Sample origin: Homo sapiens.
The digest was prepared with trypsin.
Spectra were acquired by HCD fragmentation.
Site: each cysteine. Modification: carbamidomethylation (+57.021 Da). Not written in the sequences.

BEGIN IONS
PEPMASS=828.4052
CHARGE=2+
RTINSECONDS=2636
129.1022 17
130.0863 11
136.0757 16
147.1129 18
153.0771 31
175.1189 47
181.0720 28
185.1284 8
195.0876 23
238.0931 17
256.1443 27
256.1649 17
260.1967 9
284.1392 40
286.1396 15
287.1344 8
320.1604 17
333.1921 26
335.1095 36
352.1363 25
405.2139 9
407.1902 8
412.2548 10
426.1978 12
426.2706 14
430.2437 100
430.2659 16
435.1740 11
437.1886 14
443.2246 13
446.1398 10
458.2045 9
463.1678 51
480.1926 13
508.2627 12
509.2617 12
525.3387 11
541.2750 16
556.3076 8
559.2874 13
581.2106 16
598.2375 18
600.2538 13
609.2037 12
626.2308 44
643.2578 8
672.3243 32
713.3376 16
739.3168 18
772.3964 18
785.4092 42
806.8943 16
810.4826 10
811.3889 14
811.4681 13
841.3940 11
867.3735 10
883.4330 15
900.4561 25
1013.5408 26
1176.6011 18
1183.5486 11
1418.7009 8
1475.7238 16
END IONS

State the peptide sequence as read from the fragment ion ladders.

The uncharged mass of the precursor at m/z 828.4052 (2+) is 1654.796 Da.

y series read C-terminus first; origin at water plus a proton (19.018):
y1 147.1129: +128.0951 = K
y2 333.1921: +186.0792 = W
y3 430.2437: +97.0516 = P
y4 559.2874: +129.0437 = E
y6 772.3964: +213.1090 = a gap (could be G + R, or N + V, in either order)
y7 900.4561: +128.0597 = Q
y8 1013.5408: +113.0847 = L/I
y9 1176.6011: +163.0603 = Y
y11 1418.7009: +242.0998 = a gap (could be N + Q, in either order)
y12 1475.7238: +57.0229 = G
From the last y ion up to MH+: 180.08 = H with the terminal +43.01

b ladder as read from the N-terminus, with a proton (1.007) as the base:
b1 181.0720: +180.0647 = H with the terminal +43.01
b2 238.0931: +57.0211 = G
b3 352.1363: +114.0432 = N
b4 480.1926: +128.0563 = Q
b5 643.2578: +163.0652 = Y

What the steps support is [+43.0058]-HGNQYLQ<gap 213.1090>EPWK; they leave the rest open. Read L as L or I.

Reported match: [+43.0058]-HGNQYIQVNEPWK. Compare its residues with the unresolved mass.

Gap 213.1090 -> VN (213.111)
The whole peptide comes to 1654.785 Da, against 1654.796 measured.

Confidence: good, 90%
Peak identities: 129.1022 [y1-H2O] | 130.0863 [y1-NH3] | 136.0757 [immonium Y] | 147.1129 [y1] | 153.0771 [a1] | 181.0720 [b1] | 238.0931 [b2] | 256.1443 [internal PW-CO] | 284.1392 [internal PW] | 333.1921 [y2] | 335.1095 [b3-NH3] | 352.1363 [b3] | 405.2139 [internal QYI] | 430.2437 [y3] | 463.1678 [b4-NH3] | 480.1926 [b4] | 541.2750 [y4-H2O] | 559.2874 [y4] | 626.2308 [b5-NH3] | 643.2578 [b5] | 739.3168 [b6-NH3] | 772.3964 [y6] | 867.3735 [b7-NH3] | 883.4330 [y7-NH3] | 900.4561 [y7] | 1013.5408 [y8] | 1176.6011 [y9] | 1418.7009 [y11] | 1475.7238 [y12]